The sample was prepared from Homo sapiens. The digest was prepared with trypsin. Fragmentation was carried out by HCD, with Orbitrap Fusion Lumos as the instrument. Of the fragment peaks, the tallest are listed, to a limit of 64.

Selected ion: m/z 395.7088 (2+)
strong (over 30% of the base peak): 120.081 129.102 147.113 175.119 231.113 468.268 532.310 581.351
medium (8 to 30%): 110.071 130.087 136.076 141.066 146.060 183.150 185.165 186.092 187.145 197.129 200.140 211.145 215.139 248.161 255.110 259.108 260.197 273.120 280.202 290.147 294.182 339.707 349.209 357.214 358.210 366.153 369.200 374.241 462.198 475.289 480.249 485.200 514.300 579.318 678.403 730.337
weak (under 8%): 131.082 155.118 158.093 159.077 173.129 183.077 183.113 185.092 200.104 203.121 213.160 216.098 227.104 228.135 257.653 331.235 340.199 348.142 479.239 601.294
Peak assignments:
F immonium 120.081
a2 231.113
y1 147.113
y1-H2O 129.102
y5 532.310
y1-NH3 130.087
b2 259.108
y2 260.197
internal GTN 273.120
internal GTN-H2O 255.110
y5-H2O 514.300
y3 374.241
y4 475.289
y3-NH3 357.214
y5-H2O^2 257.653
What it could be:
- (pyro)-EFGTNIK, 70%
Observed mass: 789.403 Da